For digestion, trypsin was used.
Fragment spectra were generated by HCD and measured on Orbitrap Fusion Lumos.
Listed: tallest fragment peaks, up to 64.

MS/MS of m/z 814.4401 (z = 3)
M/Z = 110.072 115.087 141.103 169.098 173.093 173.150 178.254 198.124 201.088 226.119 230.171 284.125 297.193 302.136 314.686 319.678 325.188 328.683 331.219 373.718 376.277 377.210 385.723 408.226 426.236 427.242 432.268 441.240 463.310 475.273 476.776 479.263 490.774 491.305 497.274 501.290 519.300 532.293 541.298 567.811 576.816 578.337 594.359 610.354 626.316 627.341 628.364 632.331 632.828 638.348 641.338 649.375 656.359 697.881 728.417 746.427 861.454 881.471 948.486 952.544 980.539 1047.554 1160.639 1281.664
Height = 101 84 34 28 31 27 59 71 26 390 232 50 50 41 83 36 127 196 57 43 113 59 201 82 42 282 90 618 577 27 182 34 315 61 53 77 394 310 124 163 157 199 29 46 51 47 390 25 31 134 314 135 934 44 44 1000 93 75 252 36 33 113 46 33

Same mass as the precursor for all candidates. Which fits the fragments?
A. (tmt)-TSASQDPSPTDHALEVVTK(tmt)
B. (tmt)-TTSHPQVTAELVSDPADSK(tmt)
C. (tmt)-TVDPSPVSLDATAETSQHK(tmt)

B fits best.

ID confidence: 0.99
Fragment matches: 110.072 (immonium H) | 141.103 (internal PA-CO) | 169.098 (internal PA) | 173.093 (internal TA) | 198.124 (internal PQ-CO) | 201.088 (internal AE) | 226.119 (internal PQ) | 230.171 (cleaved tag) | 284.125 (internal DPA) | 302.136 (internal TAE) | 319.678 (b4-H2O++) | 325.188 (y4++) | 328.683 (b4++) | 331.219 (b1+) | 373.718 (y5++) | 376.277 (y1+) | 377.210 (b5++) | 426.236 (internal PQVT) | 432.268 (b2+) | 441.240 (b6++) | 463.310 (y2+) | 490.774 (b7++) | 491.305 (a3+) | 497.274 (internal PQVTA) | 501.290 (b3-H2O+) | 519.300 (b3+) | 532.293 (b8-H2O++) | 541.298 (b8++) | 567.811 (b9-H2O++) | 576.816 (b9++) | 578.337 (y3+) | 626.316 (internal PQVTAE) | 628.364 (a4+) | 632.331 (b10-H2O++) | 632.828 (b10-NH3++) | 638.348 (b4-H2O+) | 641.338 (b10++) | 649.375 (y4+) | 656.359 (b4+) | 697.881 (b11++) | 728.417 (y5-H2O+) | 746.427 (y5+) | 861.454 (y6+) | 881.471 (b6+) | 948.486 (y7+) | 952.544 (a7+) | 980.539 (b7+) | 1047.554 (y8+) | 1160.639 (y9+) | 1281.664 (b10+)